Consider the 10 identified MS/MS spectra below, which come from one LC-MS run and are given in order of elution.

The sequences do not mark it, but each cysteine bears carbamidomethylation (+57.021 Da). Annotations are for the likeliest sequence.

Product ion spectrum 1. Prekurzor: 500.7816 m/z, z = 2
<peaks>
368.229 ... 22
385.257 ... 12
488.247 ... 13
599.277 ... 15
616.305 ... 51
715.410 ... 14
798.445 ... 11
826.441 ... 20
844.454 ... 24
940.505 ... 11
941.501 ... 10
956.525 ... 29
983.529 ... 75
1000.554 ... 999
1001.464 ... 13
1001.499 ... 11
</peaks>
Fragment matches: {"385.257": "y3", "715.410": "y6", "844.454": "y7", "488.247": "b4", "616.305": "b5", "826.441": "b7", "368.229": "y3-NH3", "599.277": "b5-NH3", "798.445": "a7", "1000.554": "precursor"}
Rank 1: RETTQPIR
Confidence: 0.90
Bonds covered: 5 of 7 | Protein: UDP-N-acetylenolpyruvoylglucosamine reductase (murB, B8H085) | Location: 210-217

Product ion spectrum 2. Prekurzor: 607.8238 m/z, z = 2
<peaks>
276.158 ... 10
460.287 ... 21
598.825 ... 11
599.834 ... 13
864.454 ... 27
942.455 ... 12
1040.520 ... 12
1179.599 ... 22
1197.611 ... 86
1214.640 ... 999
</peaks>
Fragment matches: {"460.287": "y4", "864.454": "y7", "1040.520": "b9", "598.825": "precursor-H2O++", "1214.640": "precursor"}
Rank 1: GHRQFESVVR
Confidence: 0.90
Bonds covered: 3 of 9 | Protein: Large ribosomal subunit protein bL21 (rplU, Q9ABB2) | Location: 88-97

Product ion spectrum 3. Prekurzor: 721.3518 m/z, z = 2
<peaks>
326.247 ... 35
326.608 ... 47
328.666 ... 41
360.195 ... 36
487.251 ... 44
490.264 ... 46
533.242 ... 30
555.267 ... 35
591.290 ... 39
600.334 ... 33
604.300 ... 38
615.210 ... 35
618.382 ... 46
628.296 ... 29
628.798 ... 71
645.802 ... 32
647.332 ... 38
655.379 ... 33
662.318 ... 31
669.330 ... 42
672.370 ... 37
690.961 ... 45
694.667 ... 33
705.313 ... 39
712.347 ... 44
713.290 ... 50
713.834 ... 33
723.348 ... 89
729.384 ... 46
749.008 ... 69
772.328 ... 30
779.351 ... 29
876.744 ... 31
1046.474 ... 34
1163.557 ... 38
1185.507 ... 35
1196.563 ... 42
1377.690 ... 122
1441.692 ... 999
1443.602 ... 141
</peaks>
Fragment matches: {"1185.507": "y10", "487.251": "b4", "600.334": "b5", "712.347": "precursor-H2O++", "1441.692": "precursor"}
Rank 1: KKDDLAAACFM[Oxidation]R
Confidence: 0.90
Bonds covered: 3 of 11 | Protein: TetR-family transcriptional regulator (CCNA_03296, A0A0H3CCR9) | Location: 62-73

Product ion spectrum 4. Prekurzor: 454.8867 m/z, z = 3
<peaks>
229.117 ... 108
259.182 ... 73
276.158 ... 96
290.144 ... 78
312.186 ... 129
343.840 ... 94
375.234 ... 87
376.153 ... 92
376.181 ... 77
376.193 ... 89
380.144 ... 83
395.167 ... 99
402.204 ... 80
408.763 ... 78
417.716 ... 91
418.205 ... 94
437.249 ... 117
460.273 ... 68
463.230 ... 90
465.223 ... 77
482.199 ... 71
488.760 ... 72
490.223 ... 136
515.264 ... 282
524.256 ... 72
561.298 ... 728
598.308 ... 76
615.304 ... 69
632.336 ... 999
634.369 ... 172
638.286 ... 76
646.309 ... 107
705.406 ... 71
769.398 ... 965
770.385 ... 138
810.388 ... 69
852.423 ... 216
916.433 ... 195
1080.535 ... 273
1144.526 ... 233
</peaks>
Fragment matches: {"375.234": "y3", "561.298": "y5", "632.336": "y6", "769.398": "y7", "916.433": "y8", "515.264": "y9++", "343.840": "y9+++", "1144.526": "y10", "646.309": "y11++", "615.304": "y6-NH3", "376.193": "y7-H2O++", "229.117": "internal-DL", "376.153": "internal-DLM[Oxidation]", "395.167": "internal-HAGE"}
Rank 1: AFDLM[Oxidation]HAGESIR
Confidence: 0.99
Bonds covered: 8 of 11 | Protein: S-(hydroxymethyl)glutathione dehydrogenase (CCNA_02601, A0A0H3CCJ0) | Location: 353-364

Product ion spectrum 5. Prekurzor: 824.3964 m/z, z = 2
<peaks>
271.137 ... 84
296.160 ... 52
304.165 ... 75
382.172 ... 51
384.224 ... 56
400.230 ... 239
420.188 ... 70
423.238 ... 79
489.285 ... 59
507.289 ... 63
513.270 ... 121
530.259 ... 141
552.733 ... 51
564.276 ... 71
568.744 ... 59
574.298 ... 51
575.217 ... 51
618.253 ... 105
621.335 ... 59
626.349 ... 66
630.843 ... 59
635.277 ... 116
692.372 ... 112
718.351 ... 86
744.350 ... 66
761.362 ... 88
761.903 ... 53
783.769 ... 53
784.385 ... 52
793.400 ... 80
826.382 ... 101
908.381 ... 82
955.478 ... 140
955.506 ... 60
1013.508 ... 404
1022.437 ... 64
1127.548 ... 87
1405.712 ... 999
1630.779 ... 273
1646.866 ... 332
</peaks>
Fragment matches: {"400.230": "y3", "761.362": "y6", "1022.437": "y8", "271.137": "b4", "384.224": "b5", "513.270": "b6", "626.349": "b7"}
Rank 1: GGVGIELNM[Oxidation]DM[Oxidation]VPQR
Confidence: 0.99
Bonds covered: 6 of 14 | Protein: Phosphoribosylformylglycinamidine synthase subunit PurL (purL, Q9A5F0) | Location: 288-302
Probably co-isolated: AGLPPANAPNLTPEER (2+, m/z 823.93): b6 507.289, y4 530.259, b7 621.335, b8 692.372, y8 955.478, y13 1405.712

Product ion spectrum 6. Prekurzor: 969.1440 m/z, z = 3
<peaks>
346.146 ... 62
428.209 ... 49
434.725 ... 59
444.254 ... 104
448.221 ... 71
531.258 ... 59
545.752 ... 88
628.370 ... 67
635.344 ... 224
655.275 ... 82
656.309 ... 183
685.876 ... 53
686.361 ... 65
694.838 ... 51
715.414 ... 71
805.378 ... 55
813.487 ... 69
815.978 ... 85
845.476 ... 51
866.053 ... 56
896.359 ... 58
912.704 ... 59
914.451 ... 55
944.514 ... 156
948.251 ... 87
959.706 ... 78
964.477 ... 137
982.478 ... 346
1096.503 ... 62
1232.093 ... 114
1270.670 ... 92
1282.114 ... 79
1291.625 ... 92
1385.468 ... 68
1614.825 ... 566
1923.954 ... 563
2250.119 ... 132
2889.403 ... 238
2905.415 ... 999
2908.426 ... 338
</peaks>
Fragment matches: {"444.254": "y4", "628.370": "y6", "715.414": "y7", "944.514": "y9", "635.344": "y12++", "685.876": "y13++", "1614.825": "y15", "1923.954": "y18", "2250.119": "y22", "448.221": "b4", "656.309": "b6", "982.478": "b10", "1291.625": "b13", "694.838": "b14++", "1282.114": "b25++", "964.477": "b10-H2O", "531.258": "b11-H2O++", "2905.415": "precursor", "346.146": "internal-PM[Oxidation]T", "655.275": "internal-PPDPM[Oxidation]T"}
Rank 1: AFTQHAPAASPPDPM[Oxidation]TPDLTQSAITPAR
Confidence: 0.90
Bonds covered: 12 of 27 | Protein: Sulfate adenylyltransferase subunit 2 (cysD, A0A0H3C6X6) | Location: 2-29

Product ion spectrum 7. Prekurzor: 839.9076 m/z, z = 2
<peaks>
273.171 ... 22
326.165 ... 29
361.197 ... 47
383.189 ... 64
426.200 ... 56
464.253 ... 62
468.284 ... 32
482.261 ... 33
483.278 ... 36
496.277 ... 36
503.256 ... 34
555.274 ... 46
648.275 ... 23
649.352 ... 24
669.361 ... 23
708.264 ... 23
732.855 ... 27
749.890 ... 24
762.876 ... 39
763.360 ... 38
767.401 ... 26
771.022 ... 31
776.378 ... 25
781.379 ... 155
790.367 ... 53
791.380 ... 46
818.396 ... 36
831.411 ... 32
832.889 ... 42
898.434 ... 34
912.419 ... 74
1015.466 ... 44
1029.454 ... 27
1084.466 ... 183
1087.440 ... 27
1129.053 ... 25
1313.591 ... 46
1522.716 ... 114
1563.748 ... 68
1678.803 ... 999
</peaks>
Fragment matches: {"361.197": "y2", "555.274": "y4", "781.379": "y6", "912.419": "y7", "1084.466": "y9", "1522.716": "y13", "790.367": "y14++", "482.261": "b5", "767.401": "b8", "898.434": "b9", "763.360": "y6-H2O", "648.275": "y11-NH3++", "464.253": "b5-H2O", "1678.803": "precursor", "496.277": "internal-PLDLG"}
Rank 1: VGPLDLGDMPEGHWR
Confidence: 0.99
Bonds covered: 8 of 14 | Protein: Dual-specificity RNA pseudouridine synthase RluF (CCNA_00898, A0A0H3C4W2) | Location: 228-242

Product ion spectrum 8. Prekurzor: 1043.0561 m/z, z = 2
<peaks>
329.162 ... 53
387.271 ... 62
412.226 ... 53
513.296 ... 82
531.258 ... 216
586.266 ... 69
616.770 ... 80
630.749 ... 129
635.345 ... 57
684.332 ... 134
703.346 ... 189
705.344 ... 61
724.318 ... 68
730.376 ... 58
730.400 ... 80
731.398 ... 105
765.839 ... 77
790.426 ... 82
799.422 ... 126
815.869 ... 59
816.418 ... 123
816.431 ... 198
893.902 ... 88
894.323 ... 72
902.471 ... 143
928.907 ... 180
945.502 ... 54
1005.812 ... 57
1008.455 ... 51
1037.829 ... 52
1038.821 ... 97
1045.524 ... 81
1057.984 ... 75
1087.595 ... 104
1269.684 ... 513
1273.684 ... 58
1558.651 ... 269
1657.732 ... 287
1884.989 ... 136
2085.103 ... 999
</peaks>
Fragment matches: {"1269.684": "y11", "635.345": "y11++", "1884.989": "y18", "531.258": "b6", "703.346": "b8", "816.431": "b9", "2085.103": "precursor"}
Rank 1: VTGAMATALPTIDIPHTTFK
Confidence: 0.90
Bonds covered: 4 of 19 | Protein: M16 family peptidase (CCNA_02661, A0A0H3CB39) | Location: 46-65
Probably co-isolated: YEDHDAYGAHTLGQVGAAWALNDNATVLR (3+, m/z 1043.50): y3 387.271, b7 894.323, y8 902.471, b14 1558.651, b15 1657.732

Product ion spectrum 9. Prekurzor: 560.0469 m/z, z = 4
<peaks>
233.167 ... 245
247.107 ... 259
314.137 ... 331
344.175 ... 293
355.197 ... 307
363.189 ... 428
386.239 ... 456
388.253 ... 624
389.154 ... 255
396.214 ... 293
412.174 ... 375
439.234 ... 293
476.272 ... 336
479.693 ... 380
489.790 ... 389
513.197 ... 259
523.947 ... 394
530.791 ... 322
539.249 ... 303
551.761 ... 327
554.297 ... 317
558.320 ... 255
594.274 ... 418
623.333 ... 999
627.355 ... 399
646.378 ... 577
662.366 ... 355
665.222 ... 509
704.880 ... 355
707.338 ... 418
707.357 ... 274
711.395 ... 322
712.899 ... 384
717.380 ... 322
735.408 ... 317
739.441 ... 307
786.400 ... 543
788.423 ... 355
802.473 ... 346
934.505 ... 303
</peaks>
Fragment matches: {"363.189": "y3", "476.272": "y4", "623.333": "y5", "786.400": "y6", "594.274": "b6", "707.338": "b7", "717.380": "b14-H2O++"}
Rank 1: AHVGNDIKPTLGFTYFLTDK
Confidence: 0.90
Bonds covered: 6 of 19 | Protein: OmpW family outer membrane cation channel (ompW, A0A0H3C811) | Location: 61-80

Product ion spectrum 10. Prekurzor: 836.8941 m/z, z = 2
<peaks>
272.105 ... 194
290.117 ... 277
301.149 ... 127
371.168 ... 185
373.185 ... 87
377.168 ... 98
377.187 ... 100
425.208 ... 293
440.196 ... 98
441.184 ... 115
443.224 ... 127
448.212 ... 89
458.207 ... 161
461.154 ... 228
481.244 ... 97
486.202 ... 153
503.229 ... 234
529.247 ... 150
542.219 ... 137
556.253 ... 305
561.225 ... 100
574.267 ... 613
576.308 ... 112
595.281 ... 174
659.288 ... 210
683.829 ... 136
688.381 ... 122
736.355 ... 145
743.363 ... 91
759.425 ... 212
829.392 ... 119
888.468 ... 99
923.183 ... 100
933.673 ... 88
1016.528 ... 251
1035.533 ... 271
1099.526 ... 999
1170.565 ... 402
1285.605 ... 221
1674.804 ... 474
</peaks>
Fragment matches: {"448.212": "y4", "595.281": "y5", "1099.526": "y9", "1170.565": "y10", "290.117": "b3", "503.229": "b5", "574.267": "b6", "1035.533": "y9-CH4SO", "683.829": "y12-NH3++", "272.105": "b3-H2O", "486.202": "b5-NH3", "556.253": "b6-H2O", "301.149": "internal-SVN"}
Rank 1: AMSVNAPIM[Oxidation]FFASDR
Confidence: 0.90
Bonds covered: 5 of 14 | Protein: Peptide chain release factor 3 (prfC, A0A0H3C769) | Location: 344-358

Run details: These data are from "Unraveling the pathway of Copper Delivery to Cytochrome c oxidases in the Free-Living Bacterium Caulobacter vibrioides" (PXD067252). The sample was taken from Caulobacter vibrioides NA1000. The sample: strain: NA1000; material: whole cells. The peptides come from proteins digested with trypsin. Instrument of acquisition: timsTOF Pro.